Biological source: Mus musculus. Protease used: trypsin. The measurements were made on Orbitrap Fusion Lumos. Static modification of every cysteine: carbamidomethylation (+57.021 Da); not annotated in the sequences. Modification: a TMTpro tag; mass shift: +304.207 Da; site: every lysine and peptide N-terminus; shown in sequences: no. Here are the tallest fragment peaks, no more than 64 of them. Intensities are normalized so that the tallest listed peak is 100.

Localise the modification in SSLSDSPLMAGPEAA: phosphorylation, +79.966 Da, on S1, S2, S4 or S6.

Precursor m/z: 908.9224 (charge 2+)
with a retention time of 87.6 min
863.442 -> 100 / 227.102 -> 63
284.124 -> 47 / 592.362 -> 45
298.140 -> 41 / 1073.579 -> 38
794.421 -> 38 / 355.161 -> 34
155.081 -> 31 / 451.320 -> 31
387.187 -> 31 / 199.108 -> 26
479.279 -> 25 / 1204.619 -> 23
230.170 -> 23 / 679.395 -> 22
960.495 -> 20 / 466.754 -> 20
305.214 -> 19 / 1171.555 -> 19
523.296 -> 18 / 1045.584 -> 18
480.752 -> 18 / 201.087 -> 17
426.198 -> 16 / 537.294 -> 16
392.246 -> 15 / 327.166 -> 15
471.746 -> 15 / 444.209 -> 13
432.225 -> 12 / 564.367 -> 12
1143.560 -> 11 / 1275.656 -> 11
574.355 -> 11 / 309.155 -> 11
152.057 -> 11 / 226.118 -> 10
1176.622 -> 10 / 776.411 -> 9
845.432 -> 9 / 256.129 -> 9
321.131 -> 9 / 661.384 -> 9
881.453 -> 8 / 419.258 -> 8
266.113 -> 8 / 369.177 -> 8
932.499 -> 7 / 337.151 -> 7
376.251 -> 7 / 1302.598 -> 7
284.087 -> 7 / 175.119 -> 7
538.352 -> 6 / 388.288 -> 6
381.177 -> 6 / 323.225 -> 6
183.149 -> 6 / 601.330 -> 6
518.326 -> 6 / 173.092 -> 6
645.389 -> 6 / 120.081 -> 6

The location is S6: SSLSDS(+79.97)PLMAGPEAA. Modification at S6 explains b4 at 679.395 and b5 at 794.421; modification at S4 does not. b2 at 479.279, b3 at 592.362 and b5 at 794.421 will fit S6 but will not fit S2. b2 at 479.279, b3 at 592.362 and b5 at 794.421 will fit S6 but will not fit S1.

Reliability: high
Annotated peaks: 155.081: internal GP; 173.092: internal EA-28; 199.108: internal PE-28; 201.087: internal EA; 226.118: internal AGP; 227.102: internal PE; 266.113: internal GPE-18; 284.124: internal GPE; 298.140: internal PEA; 305.214: whole tag; 355.161: internal AGPE; 369.177: y4-18; 387.187: y4; 392.246: b1; 426.198: y5-18; 444.209: y5; 479.279: b2; 564.367: a3; 574.355: b3-18; 592.362: b3; 661.384: b4-18; 679.395: b4; 776.411: b5-18; 794.421: b5; 863.442: b6-98; 960.495: b7-98; 1073.579: b8-98; 1143.560: a8; 1171.555: b8; 1204.619: b9-98; 1275.656: b10-98; 1302.598: b9